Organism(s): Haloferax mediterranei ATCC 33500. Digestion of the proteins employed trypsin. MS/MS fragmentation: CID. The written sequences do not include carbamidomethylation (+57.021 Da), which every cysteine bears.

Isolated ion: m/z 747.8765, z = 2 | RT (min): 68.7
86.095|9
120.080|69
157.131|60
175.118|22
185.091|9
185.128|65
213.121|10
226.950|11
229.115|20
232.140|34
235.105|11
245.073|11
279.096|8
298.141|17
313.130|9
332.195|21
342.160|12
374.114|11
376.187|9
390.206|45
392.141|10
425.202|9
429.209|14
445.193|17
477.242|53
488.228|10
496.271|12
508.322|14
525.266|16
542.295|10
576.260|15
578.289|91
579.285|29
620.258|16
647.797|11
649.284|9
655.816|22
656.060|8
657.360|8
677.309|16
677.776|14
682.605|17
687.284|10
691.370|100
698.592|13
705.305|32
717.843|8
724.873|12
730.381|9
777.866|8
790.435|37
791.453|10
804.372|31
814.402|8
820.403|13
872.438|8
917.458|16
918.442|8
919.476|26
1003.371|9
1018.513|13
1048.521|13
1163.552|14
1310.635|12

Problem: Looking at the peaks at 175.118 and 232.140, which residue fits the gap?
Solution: A residue mass of 57.021, that of glycine (G), matches the observed gap of 57.022.

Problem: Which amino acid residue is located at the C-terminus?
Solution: Arginine, symbol R.

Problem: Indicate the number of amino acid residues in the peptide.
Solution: Residue count: 14.

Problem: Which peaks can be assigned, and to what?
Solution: 175.118 -> y1 | 232.140 -> y2 | 390.206 -> y4 | 477.242 -> y5 | 578.289 -> y6 | 691.370 -> y7 | 790.435 -> y8 | 919.476 -> y9 | 1048.521 -> y10 | 1163.552 -> y11 | 1310.635 -> y12 | 655.816 -> y12²⁺ | 185.128 -> b2 | 332.195 -> b3 | 576.260 -> b5 | 705.305 -> b6 | 804.372 -> b7 | 917.458 -> b8 | 1018.513 -> b9 | 429.209 -> b4-H2O | 157.131 -> a2 | 677.309 -> a6 | 229.115 -> int EV | 376.187 -> int LFD | 392.141 -> int FDE | 86.095 -> imm L/I | 120.080 -> imm F

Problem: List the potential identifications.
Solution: ALFDEEVLTSGTGR, 0.99